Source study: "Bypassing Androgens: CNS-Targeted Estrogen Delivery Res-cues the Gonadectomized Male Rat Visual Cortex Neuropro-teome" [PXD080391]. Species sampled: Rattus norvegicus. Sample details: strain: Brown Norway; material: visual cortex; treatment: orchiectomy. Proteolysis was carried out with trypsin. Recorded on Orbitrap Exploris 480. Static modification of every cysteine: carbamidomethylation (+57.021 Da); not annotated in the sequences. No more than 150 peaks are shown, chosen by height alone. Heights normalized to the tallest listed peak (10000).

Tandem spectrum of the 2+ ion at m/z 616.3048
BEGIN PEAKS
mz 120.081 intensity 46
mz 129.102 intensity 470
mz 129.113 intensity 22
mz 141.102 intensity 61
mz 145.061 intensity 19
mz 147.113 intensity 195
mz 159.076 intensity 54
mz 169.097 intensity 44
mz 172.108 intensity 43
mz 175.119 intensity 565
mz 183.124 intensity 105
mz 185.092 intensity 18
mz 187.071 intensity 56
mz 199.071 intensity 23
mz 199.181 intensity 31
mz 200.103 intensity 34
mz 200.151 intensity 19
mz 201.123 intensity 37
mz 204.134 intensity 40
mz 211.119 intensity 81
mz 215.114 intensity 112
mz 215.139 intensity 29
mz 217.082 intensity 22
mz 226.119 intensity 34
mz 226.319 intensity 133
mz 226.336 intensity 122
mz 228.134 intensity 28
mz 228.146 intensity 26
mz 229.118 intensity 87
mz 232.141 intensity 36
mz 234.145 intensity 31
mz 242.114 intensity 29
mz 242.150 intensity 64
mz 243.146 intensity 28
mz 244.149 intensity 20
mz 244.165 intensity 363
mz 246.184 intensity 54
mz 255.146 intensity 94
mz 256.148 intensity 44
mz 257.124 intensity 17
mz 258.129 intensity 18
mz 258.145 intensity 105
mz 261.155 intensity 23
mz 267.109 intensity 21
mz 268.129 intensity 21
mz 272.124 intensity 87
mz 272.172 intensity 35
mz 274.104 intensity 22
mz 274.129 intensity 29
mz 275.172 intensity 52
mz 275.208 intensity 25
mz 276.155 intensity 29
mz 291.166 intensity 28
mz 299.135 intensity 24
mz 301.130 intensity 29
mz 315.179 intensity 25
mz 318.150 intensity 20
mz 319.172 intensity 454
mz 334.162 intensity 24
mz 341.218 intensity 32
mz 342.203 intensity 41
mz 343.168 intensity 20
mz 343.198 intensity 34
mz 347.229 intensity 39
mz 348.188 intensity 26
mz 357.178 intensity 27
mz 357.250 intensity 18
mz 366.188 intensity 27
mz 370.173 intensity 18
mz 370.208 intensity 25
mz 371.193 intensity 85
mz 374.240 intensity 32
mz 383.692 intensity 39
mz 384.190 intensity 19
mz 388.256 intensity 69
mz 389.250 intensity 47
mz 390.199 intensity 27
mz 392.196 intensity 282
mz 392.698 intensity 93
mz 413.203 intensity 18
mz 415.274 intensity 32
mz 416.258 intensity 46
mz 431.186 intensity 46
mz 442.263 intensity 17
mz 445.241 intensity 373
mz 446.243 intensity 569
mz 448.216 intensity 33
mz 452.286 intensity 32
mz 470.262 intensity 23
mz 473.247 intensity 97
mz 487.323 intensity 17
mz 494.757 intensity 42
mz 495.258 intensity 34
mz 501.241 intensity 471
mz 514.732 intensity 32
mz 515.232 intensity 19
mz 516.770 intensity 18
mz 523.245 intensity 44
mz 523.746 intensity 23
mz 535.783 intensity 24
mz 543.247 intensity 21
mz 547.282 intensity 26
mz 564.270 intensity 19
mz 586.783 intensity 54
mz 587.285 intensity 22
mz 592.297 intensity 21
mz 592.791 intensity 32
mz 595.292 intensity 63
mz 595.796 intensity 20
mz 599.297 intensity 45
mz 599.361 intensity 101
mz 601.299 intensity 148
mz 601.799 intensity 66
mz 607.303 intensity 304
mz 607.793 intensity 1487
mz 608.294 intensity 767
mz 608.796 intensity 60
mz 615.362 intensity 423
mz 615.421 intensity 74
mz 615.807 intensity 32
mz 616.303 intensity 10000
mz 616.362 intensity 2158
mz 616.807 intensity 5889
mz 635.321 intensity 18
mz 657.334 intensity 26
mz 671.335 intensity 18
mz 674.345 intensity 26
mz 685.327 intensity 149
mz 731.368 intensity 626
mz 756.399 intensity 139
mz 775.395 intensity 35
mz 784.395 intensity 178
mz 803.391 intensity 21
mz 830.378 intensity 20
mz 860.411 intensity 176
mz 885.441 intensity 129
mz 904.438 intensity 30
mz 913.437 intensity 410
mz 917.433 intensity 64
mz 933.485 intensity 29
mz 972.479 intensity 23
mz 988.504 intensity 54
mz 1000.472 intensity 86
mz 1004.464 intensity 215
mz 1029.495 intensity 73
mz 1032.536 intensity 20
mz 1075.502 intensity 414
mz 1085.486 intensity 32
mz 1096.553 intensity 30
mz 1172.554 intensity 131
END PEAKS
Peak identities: 175.119 (y1), 232.141 (y2), 319.172 (y3), 448.216 (y4), 547.282 (y5), 731.368 (y7), 366.188 (y7++), 860.411 (y8), 917.433 (y9), 1004.464 (y10), 1075.502 (y11), 228.146 (b2), 315.179 (b3), 501.241 (b5), 685.327 (b7), 343.168 (b7++), 784.395 (b8), 913.437 (b9), 1000.472 (b10), 215.114 (y2-NH3), 431.186 (y4-NH3), 211.119 (b2-NH3), 334.162 (b7-H2O++), 383.692 (b8-H2O++), 129.113 (a1), 200.151 (a2), 473.247 (a5), 657.334 (a7), 756.399 (a8), 885.441 (a9), 972.479 (a10), 607.303 (parent-H2O++), 607.793 (parent-NH3++), 616.303 (parent++), 145.061 (int(SG)), 159.076 (int(AS)), 185.092 (int(PS)), 187.071 (int(GE)), 199.071 (int(ES-H2O)), 201.123 (int(VE-CO)), 217.082 (int(ES)), 229.118 (int(VE)), 274.104 (int(SGE)), 413.203 (int(EPSV)), 384.190 (b8-H2O++ M+1), 608.294 (parent-NH3++ M+1), 608.796 (parent-NH3++ M+2), 616.807 (parent++ M+1)
Proposed sequence: RASGEPSVESGR (confidence 0.99)
Modifications: none
Molecular formula: C48H82N18O20
Calculated monoisotopic mass: 1230.5953 Da
Share of listed intensity explained: 73%
Source protein: Dihydropyrimidinase-related protein 2 (Dpysl2, A0A8I6ANE0)
Species: Rattus norvegicus